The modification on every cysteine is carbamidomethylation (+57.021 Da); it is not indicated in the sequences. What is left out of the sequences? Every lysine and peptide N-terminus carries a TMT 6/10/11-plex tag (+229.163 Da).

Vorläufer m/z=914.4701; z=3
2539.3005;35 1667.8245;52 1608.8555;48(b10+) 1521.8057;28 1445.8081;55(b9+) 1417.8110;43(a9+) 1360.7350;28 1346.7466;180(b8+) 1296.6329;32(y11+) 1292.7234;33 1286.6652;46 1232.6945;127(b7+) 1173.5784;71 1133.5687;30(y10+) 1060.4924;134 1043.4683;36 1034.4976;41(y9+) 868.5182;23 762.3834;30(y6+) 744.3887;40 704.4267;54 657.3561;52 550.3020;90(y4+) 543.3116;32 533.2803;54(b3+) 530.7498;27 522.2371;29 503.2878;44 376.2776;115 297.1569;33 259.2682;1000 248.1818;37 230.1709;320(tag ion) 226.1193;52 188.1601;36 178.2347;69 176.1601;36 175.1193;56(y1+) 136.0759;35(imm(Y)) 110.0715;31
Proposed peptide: STDKNIDNVYVSANPDFVER (very likely, 90%)
PTMs: only the fixed ones; Formula: C114[13C]8H191N29[15N]2O40; Calculated mass: 2740.4074 Da; Error: -6.9 ppm; Matched intensity: 34%; Residues whose order the peaks leave open: S1-D3, K4-D7, S12-N14, P15-D16, F17-E19

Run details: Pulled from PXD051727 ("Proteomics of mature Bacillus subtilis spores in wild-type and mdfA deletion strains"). This sample is of Bacillus subtilis PY79 origin. Recorded for this sample: strain: PY79; material: mature spores; extract: high pH reversed-phase peptide fraction; fraction: 3. Protein digestion was performed with trypsin. Measurements were performed with Orbitrap Fusion as the instrument.